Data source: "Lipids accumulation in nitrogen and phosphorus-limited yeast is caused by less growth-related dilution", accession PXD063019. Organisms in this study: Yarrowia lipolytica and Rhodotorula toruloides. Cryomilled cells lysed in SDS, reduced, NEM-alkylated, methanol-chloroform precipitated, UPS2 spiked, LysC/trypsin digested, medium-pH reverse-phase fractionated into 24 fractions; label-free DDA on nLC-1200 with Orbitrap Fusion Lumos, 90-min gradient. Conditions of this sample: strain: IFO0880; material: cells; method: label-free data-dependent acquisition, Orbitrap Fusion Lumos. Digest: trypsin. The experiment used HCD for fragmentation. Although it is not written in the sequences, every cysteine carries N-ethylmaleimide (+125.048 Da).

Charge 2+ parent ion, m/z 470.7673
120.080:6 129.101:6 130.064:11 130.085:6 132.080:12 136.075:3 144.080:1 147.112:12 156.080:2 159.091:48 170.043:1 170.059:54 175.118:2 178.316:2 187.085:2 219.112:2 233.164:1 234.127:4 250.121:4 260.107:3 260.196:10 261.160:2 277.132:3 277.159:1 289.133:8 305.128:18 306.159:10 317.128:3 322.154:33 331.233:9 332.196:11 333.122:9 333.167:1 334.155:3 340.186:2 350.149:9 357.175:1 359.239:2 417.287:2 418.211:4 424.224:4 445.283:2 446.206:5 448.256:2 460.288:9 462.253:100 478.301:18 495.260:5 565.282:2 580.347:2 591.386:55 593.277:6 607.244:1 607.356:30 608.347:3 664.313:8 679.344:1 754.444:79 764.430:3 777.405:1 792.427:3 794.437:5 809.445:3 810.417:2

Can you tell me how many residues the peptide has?
Length: 7 residues.

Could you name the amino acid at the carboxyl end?
Lysine, K.

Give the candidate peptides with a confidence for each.
1. WYLFALK | almost certain

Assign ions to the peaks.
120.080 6 imm(F)
129.101 6 y1-H2O
130.064 11 unassigned
130.085 6 y1-NH3
132.080 12 unassigned
136.075 3 imm(Y)
144.080 1 unassigned
147.112 12 y1
156.080 2 unassigned
159.091 48 imm(W)
170.043 1 unassigned
170.059 54 unassigned
175.118 2 unassigned
178.316 2 unassigned
187.085 2 unassigned
219.112 2 FA internal
233.164 1 LF-CO internal
234.127 4 unassigned
250.121 4 unassigned
260.107 3 unassigned
260.196 10 y2
261.160 2 LF internal
277.132 3 unassigned
277.159 1 unassigned
289.133 8 unassigned
305.128 18 unassigned
306.159 10 unassigned
317.128 3 unassigned
322.154 33 a2
331.233 9 y3
332.196 11 LFA internal
333.122 9 unassigned
333.167 1 unassigned
334.155 3 unassigned
340.186 2 unassigned
350.149 9 b2
357.175 1 unassigned
359.239 2 unassigned
417.287 2 unassigned
418.211 4 unassigned
424.224 4 YLF internal
445.283 2 LFAL internal
446.206 5 unassigned
448.256 2 unassigned
460.288 9 y4-H2O
462.253 100 prec-NH3²⁺
478.301 18 y4
495.260 5 YLFA internal
565.282 2 unassigned
580.347 2 unassigned
591.386 55 y5
593.277 6 unassigned
607.244 1 unassigned
607.356 30 unassigned
608.347 3 unassigned
664.313 8 unassigned
679.344 1 unassigned
754.444 79 y6
764.430 3 unassigned
777.405 1 unassigned
792.427 3 unassigned
794.437 5 unassigned
809.445 3 unassigned
810.417 2 unassigned

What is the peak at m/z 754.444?
The m/z 754.444 peak is y6, meaning the last 6 residues (YLFALK), charge 1+.

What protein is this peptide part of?
RHTO0S12e00914g1_1 (RHTO0S_12e00914g, A0A061B899, Rhodotorula toruloides), residues 560 to 566; the same sequence is also encoded elsewhere (other genes: 2).